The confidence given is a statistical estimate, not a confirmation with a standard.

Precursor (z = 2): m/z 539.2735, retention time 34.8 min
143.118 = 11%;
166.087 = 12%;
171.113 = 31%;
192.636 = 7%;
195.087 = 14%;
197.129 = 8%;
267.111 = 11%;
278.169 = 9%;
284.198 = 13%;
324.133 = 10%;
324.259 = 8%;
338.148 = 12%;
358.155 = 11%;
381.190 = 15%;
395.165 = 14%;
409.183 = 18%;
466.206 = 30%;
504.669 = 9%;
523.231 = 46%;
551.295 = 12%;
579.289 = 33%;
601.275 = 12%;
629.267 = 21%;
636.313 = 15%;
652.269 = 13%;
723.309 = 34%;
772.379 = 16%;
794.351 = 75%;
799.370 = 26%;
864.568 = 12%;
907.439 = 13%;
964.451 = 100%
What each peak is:
  143.118 a(2)
  166.087 y(1)
  171.113 b(2)
  195.087 internal-HG
  267.111 internal-EH
  284.198 b(3)
  324.133 internal-EHG
  338.148 internal-AEH
  395.165 internal-AEHG
  409.183 internal-AAEH
  523.231 y(4)
  652.269 y(5)
  723.309 y(6)
  794.351 y(7)
  907.439 y(8)
  964.451 y(9)
Rank 1: IGIAAEHGYF
Confidence: very low, 35%
Next best: LGIAAEHGYF [very low, 30%]; LGLAAEHGYF [very low, 30%]
These differ only by I and L, which have the same mass.
Measured neutral mass: 1076.532 Da

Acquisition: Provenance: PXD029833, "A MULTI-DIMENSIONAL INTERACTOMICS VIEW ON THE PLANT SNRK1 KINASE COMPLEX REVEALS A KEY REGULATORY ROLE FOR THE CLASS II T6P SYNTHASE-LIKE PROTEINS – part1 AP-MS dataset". organism=Arabidopsis thaliana. Peptides were produced with trypsin as the protease.